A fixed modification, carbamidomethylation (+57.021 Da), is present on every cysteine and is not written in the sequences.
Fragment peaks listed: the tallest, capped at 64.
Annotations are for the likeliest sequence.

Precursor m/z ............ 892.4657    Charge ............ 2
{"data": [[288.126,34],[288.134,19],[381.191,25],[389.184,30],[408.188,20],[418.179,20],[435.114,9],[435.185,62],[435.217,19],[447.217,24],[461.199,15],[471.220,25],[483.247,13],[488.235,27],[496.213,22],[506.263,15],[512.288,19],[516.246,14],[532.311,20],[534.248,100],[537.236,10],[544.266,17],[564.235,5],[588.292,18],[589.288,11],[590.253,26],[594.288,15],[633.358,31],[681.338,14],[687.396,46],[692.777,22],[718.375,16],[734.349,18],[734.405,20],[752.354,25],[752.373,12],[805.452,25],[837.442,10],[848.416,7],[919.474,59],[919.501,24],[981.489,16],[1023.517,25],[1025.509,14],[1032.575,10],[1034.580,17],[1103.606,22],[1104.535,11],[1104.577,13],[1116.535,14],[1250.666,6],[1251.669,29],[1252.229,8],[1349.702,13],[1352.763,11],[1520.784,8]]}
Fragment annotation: 532.311 y5+; 633.358 y6+; 734.405 y7+; 805.452 y8+; 919.474 y9+; 1032.575 y10+; 1103.606 y11+; 1250.666 y12+; 435.185 b4+; 534.248 b5+; 752.354 b7+; 288.134 b3-H2O+; 516.246 b5-H2O+; 734.349 b7-H2O+; 506.263 a5+
Interpretation: GTFEVFAINATTGNITK
Confidence: 0.99
Mods: none
Precursor mass error: +0.9 ppm
Share of listed intensity explained: 38%
Bonds covered: 9 of 16
Source protein: DUF6298 domain-containing protein (Fjoh_4090, A5FCG5)
Residues: 1018-1034
Precursor neutral mass: 1782.917 Da
Order not shown by the fragments: G1-E4, G13-K17

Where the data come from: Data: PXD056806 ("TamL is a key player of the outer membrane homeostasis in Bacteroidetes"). The sample was obtained from Flavobacterium johnsoniae. Sample details: medium: CYE medium. Protease used: trypsin. Recorded on timsTOF Pro.